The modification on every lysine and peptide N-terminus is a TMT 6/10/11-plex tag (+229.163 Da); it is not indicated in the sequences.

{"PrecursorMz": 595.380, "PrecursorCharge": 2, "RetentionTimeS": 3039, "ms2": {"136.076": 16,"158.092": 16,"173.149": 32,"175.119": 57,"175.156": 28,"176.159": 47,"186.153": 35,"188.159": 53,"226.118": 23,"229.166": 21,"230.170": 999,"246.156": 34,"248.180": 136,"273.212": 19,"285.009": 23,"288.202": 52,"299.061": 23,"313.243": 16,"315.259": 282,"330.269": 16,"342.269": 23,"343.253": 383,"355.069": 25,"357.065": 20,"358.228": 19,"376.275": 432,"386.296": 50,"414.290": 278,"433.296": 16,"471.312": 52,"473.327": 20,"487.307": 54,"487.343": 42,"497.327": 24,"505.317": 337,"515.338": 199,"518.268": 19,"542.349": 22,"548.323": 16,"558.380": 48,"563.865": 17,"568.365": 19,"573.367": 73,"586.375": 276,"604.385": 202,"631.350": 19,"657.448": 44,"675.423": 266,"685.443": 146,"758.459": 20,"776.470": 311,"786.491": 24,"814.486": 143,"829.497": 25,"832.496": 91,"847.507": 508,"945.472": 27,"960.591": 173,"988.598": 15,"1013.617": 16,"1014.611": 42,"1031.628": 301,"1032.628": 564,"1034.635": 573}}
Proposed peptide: IATAVEK (confident)
Mods: only the fixed ones
Elemental formula: C48[13C]8H98N10[15N]2O15
Explained intensity: 65%
Bond coverage: 6 of 6
From protein: Enolase (Eno, P15007)
Stretches of unproven order: none
What each peak is: intact tag = 230.170 | a1 = 315.259 | b1 = 343.253 | y1 = 376.275 | a2 = 386.296 | b2 = 414.290 | y2-H2O = 487.307 | a3 = 487.343 | b3-H2O = 497.327 | y2 = 505.317 | b3 = 515.338 | a4 = 558.380 | b4-H2O = 568.365 | b4 = 586.375 | y3 = 604.385 | a5 = 657.448 | y4 = 675.423 | b5 = 685.443 | y5-H2O = 758.459 | y5 = 776.470 | a6 = 786.491 | b6 = 814.486 | y6-H2O = 829.497 | y6 = 847.507

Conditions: The sample derives from Drosophila melanogaster. Sample details: run type: fraction series; strain: w1118; material: thorax (skeletal muscle), male; mixed conditions: age 1 week and 8 weeks; fraction: 1. The enzyme used for digestion was trypsin. How were the spectra acquired? On Orbitrap Fusion, using HCD.